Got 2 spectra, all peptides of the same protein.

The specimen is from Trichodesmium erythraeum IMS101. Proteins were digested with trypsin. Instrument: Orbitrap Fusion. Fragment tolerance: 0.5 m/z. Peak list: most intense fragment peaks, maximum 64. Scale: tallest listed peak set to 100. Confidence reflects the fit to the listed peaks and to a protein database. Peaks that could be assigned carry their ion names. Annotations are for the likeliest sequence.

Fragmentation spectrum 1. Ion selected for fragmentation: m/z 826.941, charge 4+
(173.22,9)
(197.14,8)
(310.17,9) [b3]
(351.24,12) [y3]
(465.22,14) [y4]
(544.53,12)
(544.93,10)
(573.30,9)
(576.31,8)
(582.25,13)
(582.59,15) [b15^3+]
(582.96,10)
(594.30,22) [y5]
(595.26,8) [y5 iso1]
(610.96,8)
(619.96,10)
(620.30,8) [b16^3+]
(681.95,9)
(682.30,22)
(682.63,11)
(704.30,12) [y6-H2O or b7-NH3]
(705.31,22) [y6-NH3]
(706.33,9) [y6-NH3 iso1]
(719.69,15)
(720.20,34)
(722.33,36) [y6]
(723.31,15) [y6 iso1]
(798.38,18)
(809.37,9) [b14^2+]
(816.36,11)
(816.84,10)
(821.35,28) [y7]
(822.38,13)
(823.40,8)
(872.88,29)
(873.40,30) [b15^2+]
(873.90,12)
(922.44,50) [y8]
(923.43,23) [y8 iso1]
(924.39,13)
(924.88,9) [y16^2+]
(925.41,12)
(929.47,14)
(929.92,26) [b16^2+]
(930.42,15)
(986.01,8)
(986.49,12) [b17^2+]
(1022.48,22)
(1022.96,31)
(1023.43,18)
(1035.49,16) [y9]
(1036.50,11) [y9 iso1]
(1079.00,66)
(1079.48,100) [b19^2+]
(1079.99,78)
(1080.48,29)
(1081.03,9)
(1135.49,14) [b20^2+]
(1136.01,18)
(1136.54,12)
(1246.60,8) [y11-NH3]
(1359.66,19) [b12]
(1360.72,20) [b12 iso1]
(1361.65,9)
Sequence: IPVINALTDREHPC[Carbamidomethyl]QILADLLTVQENFGK
How sure: 99%

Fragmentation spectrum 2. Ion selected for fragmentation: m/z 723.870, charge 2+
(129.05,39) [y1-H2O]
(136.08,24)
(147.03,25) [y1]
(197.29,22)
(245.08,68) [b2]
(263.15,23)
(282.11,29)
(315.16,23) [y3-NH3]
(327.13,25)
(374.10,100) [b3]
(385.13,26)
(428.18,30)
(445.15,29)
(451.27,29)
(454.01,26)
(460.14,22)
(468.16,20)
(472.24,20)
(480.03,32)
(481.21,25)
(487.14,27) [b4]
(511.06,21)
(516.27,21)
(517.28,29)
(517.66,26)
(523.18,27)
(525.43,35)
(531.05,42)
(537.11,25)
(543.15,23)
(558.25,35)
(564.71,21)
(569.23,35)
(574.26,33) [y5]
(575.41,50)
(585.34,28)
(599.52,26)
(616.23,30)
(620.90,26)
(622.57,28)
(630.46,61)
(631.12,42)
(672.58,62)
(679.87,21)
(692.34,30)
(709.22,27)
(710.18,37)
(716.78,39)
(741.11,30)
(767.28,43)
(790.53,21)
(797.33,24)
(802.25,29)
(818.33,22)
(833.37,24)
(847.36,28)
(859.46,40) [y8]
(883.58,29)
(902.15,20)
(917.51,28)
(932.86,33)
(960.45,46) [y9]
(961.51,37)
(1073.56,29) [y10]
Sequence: DEEITDAVIEGKK
How sure: 99%

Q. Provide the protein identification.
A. Ornithine carbamoyltransferase (Tery_1323, Q116D0).

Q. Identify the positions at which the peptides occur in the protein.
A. IPVINALTDREHPCQILADLLTVQENFGK (118-146), DEEITDAVIEGKK (269-281).

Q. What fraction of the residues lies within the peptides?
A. 14% (42 of 306 residues).